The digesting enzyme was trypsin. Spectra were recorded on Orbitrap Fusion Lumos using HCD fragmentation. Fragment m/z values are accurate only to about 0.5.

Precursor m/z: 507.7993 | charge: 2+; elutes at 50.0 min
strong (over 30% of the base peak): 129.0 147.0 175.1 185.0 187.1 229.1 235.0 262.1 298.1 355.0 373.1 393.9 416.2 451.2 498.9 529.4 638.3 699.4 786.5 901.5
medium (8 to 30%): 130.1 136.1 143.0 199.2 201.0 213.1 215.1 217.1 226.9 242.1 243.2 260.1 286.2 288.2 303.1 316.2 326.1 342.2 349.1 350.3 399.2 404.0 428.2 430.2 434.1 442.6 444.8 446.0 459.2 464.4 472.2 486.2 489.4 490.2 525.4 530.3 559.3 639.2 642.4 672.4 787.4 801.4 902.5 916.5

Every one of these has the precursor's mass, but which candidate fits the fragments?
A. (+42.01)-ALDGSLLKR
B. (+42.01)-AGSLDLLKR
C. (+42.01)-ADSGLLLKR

Choose C, (+42.01)-ADSGLLLKR.

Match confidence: near certain
Annotated peaks: 175.1 [y1], 201.0 [a2], 229.1 [b2], 286.2 [y2-NH3], 288.2 [a3], 298.1 [b3-H2O], 303.1 [y2], 316.2 [b3], 350.3 [y6^2], 373.1 [b4], 393.9 [y7^2], 416.2 [y3], 451.2 [y8^2], 486.2 [b5], 498.9 [parent-H2O^2], 529.4 [y4], 530.3 [y4 isotope], 642.4 [y5], 699.4 [y6], 786.5 [y7], 787.4 [y7 isotope], 901.5 [y8], 902.5 [y8 isotope]